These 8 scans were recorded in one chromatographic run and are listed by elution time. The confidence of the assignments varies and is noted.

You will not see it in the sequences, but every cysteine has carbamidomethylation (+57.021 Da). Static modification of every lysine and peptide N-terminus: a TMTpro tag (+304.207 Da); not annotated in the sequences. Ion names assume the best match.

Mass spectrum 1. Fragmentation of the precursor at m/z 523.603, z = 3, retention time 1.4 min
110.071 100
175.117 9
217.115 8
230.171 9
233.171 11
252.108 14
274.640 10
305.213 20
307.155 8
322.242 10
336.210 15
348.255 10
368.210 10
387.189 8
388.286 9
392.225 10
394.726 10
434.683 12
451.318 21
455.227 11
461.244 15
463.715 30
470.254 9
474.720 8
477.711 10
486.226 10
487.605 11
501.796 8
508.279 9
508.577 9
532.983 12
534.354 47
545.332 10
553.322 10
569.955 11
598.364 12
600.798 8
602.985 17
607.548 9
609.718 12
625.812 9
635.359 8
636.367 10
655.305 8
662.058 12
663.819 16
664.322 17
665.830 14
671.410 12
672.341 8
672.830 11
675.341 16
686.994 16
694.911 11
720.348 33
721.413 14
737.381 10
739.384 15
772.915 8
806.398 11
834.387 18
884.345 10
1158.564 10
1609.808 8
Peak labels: y1 +K (451.318), y3(2+) +HM(+15.99) (368.210), b4 (720.348), b5 +N (834.387), b6(2+) +H (486.226), y2-CH4SO (534.354), y3-CH4SO (671.410), y3-CH4SO(2+) (336.210), b6-NH3(2+) (477.711), a5 (806.398), immonium H (110.071), cleaved tag (305.213)
Best candidate: DEGNNHM(+15.99)K
Conf.: probable
Molecular formula: C52[13C]14H107N15[15N]4O22S | Matched intensity: 34% | Protein match: Small glutamine-rich tetratricopeptide repeat-containing protein beta (SGTB, Q96EQ0) | Location: 90-97 | Observed mass: 1567.787 Da

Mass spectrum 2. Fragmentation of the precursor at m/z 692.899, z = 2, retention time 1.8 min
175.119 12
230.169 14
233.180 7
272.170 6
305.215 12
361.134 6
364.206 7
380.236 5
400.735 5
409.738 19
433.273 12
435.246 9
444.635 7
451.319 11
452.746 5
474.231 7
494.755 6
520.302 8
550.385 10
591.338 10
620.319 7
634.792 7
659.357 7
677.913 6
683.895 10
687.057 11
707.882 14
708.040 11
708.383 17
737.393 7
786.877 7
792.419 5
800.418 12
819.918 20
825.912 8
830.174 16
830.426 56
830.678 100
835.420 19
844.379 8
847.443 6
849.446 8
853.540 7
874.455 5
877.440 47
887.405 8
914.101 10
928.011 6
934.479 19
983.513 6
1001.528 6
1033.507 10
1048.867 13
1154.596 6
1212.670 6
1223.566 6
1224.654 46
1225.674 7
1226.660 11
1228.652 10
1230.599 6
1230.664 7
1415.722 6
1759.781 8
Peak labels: y1 +K (451.319), y2 +V (550.385), b1 +Q (433.273), b2 +S (520.302), b3 +A (591.338), b5 +ED (835.420), b6 +V (934.479), precursor-H2O(2+) (683.895), cleaved tag (305.215)
Best candidate: QSAEDVK
Conf.: probable
Molecular formula: C47[13C]14H103N11[15N]4O20 | Matched intensity: 14% | Protein match: Laminin subunit beta-1 (LAMB1, P07942) | Location: 1681-1687 | Observed mass: 1383.783 Da

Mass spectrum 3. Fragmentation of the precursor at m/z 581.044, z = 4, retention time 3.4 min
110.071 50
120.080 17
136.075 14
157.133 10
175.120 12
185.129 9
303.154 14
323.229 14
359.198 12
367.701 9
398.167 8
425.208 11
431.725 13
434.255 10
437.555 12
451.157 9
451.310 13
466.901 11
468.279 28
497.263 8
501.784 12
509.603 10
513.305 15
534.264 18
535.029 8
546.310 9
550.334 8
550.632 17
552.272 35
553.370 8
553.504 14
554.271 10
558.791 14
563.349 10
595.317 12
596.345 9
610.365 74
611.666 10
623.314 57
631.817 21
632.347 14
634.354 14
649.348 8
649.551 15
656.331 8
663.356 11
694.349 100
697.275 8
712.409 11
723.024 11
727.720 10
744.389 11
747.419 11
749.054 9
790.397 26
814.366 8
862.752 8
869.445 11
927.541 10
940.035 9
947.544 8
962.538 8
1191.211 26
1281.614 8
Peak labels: y1 +R (175.120), y4 +PLQ (513.305), y5 +P (610.365), y6 +H (747.419), y8 +SL (947.544), b2 +CS (552.272), b3 +A (623.314), b4 +A (694.349), y11-NH3(2+) (656.331), b2-H2O (534.264), a3 (595.317), immonium H (110.071)
Best candidate: CSAALADEDHSLHPPLQR
Conf.: probable
Molecular formula: C92[13C]7H158N28[15N]2O32S | Matched intensity: 39% | Protein match: WD repeat and FYVE domain-containing protein 3 (WDFY3, Q8IZQ1) | Location: 908-925 | Observed mass: 2320.147 Da

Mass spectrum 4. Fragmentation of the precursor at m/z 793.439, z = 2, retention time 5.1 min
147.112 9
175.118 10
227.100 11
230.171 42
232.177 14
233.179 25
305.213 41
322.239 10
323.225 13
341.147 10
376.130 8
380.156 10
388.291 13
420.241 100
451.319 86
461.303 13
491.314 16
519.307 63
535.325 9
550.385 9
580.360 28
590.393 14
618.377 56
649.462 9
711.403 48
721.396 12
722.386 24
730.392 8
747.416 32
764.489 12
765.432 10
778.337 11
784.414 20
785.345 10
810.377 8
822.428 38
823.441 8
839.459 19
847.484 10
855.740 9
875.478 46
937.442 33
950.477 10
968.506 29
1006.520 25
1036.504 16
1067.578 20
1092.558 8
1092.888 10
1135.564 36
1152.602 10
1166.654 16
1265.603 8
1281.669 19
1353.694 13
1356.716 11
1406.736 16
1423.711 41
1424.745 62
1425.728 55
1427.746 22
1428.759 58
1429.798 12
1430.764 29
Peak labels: y1 +K (451.319), y2 +E (580.360), y3 +M (711.403), y4 +Q (839.459), y5 +E (968.506), y6 +V (1067.578), y7 +V (1166.654), b1 +D (420.241), b2 +V (519.307), b3 +V (618.377), b4 +E (747.416), b5 +Q (875.478), b6 +M (1006.520), b7 +E (1135.564), y4-NH3 (822.428), a2 (491.314), a5 (847.484), cleaved tag (305.213)
Best candidate: DVVEQMEK
Conf.: confident
Molecular formula: C56[13C]14H118N12[15N]4O22S | Matched intensity: 47% | Protein match: Kinectin (KTN1, Q86UP2) | Location: 728-735 | Observed mass: 1584.863 Da

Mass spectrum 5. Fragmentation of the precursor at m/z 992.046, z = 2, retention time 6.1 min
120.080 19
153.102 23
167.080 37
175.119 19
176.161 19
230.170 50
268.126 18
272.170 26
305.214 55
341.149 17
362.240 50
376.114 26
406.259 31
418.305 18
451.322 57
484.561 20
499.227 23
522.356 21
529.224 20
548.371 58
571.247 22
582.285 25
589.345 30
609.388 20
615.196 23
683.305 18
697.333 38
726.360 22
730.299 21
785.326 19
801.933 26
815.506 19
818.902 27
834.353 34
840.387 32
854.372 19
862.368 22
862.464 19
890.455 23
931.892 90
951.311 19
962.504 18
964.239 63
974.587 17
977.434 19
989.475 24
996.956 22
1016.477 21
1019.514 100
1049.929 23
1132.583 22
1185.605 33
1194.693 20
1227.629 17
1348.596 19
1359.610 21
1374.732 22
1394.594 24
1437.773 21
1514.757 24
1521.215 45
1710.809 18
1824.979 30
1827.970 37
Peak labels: y1 +K (451.322), y2 +A (522.356), y3 +S (609.388), y8 (1194.693), y10 +NE (1437.773), b1 +G (362.240), b6 (890.455), b7 +E (1019.514), b8 +L (1132.583), b10 +IE (1374.732), y8-NH3(2+) (589.345), b12-H2O (1514.757), a6 (862.464), int PNE (341.149), cleaved tag (305.214)
Best candidate: GSPNETELIESAK
Conf.: confident
Molecular formula: C73[13C]14H145N17[15N]4O30 | Matched intensity: 27% | Protein match: E3 ubiquitin-protein ligase RNF213 (RNF213, Q63HN8) | Location: 2903-2915 | Observed mass: 1982.077 Da

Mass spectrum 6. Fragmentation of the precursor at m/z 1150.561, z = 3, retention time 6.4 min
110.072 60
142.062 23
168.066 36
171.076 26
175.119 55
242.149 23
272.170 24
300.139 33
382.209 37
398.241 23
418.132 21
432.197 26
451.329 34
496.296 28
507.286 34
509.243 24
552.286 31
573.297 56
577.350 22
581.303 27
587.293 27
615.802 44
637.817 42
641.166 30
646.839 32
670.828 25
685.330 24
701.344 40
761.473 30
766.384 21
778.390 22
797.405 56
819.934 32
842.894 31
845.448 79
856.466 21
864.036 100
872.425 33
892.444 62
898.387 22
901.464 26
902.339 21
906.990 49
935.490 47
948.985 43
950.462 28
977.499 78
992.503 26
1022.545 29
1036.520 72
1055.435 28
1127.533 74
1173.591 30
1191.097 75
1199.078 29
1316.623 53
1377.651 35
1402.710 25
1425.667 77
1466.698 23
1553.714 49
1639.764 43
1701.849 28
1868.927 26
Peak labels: y1 +R (175.119), y7 (845.448), y12 (1425.667), y13 +Q (1553.714), b6 (935.490), b7 +T (1036.520), b8 +H (1173.591), b8(2+) (587.293), b9(2+) +T (637.817), b10 +Q (1402.710), b14(2+) (892.444), b15(2+) +L (948.985), y21-NH3(2+) (1199.078), int QPGV (382.209), int GVQL (398.241), immonium H (110.072)
Best candidate: FEGEPATHTQPGVQLQSNTYDLQESNVR
Conf.: probable
Molecular formula: C142[13C]7H230N40[15N]2O52 | Matched intensity: 31% | Protein match: Septin-6 (SEPTIN6, Q14141) | Location: 67-94 | Observed mass: 3448.661 Da

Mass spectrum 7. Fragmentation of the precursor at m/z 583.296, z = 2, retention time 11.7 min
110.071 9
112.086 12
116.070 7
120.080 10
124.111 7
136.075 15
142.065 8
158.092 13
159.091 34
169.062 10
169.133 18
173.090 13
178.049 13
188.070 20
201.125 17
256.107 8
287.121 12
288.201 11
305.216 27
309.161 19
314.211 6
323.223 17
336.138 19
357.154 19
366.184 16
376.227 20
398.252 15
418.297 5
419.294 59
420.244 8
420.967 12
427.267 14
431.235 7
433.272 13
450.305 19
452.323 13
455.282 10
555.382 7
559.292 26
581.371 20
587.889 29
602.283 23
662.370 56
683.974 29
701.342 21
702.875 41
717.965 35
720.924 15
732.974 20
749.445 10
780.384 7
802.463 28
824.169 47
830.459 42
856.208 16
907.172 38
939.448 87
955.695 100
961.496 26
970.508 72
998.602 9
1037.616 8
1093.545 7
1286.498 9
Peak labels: y2 +MW (336.138), b1 +L (418.297), b3 +ED (662.370), b5 +PA (830.459), b6 +M (961.496), a5 (802.463), immonium W (159.091), cleaved tag (305.216)
Best candidate: LEDPAMW
Conf.: likely
Observed mass: 1164.577 Da

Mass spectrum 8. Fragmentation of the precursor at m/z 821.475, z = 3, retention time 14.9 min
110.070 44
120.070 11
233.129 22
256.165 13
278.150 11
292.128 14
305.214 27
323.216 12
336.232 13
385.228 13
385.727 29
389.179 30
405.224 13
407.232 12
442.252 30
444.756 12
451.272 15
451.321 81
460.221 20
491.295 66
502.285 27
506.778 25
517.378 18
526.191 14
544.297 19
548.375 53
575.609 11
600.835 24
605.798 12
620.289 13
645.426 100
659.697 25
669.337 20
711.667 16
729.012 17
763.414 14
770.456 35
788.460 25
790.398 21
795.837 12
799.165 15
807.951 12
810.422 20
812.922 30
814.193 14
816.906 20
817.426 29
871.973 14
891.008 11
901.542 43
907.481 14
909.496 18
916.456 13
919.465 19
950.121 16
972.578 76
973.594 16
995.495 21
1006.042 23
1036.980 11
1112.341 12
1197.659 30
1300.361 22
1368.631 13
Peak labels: y1 +K (451.321), y2 +P (548.375), y3 +P (645.426), y3(2+) (323.216), b1 +W (491.295), b4 +PSL (788.460), b5 +L (901.542), b6 +A (972.578), b4-H2O (770.456), int PYQ (389.179), int APYQ (460.221), cleaved tag (305.214)
Best candidate: WPSLLAPYQACLIPPK
Conf.: probable
Molecular formula: C105[13C]14H186N22[15N]4O27S | Matched intensity: 38% | Protein match: Probable proline--tRNA ligase, mitochondrial (PARS2, Q7L3T8) | Location: 363-378 | Observed mass: 2461.403 Da

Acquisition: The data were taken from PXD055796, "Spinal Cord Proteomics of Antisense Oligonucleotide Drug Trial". The biological material was derived from Homo sapiens. The sample: run type: fraction series; material: spinal cord tissue; extract: high-pH reversed-phase peptide fraction; fraction: 54. Protein cleavage by trypsin. Which instrument and fragmentation? Orbitrap Astral and HCD.